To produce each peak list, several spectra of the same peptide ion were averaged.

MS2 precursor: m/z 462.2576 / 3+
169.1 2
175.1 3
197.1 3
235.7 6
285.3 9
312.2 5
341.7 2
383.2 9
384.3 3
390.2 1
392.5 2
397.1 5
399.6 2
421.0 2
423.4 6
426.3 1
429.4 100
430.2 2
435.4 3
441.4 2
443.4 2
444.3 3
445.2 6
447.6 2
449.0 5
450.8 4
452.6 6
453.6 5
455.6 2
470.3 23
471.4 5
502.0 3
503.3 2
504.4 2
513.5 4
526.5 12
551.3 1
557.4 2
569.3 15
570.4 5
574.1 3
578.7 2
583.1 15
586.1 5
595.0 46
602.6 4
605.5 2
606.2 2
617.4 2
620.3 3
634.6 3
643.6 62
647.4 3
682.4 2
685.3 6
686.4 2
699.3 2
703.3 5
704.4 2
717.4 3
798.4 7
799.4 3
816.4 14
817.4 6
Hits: {"VPYELTIVSAHR": 0.99}
PTMs: none
Chemical formula: C63H101N17O18
Matched intensity: 70%
Backbone bonds with an ion: 8 of 11
From protein: Phosphoribosylaminoimidazole carboxylase (ade6, P15567)
Position in protein: 413-424
Species: Schizosaccharomyces pombe
Residues the ladder does not order: Y3-T6
What each peak is: 169.1 a2, 175.1 y1, 197.1 b2, 285.3 y5^2, 312.2 y2, 383.2 y3, 384.3 y3 isotope, 429.4 y11^3, 470.3 y4, 471.4 y4 isotope, 569.3 y5, 570.4 y5 isotope, 595.0 y10^2, 643.6 y11^2, 682.4 y6, 685.3 b6-H2O, 686.4 b6-H2O isotope, 703.3 b6, 704.4 b6 isotope, 798.4 b7-H2O, 799.4 b7-H2O isotope, 816.4 b7, 817.4 b7 isotope

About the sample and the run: Source species: Schizosaccharomyces pombe. The technique used to fragment the peptides was CID. MS2 resolution: low (0.5 m/z tolerance).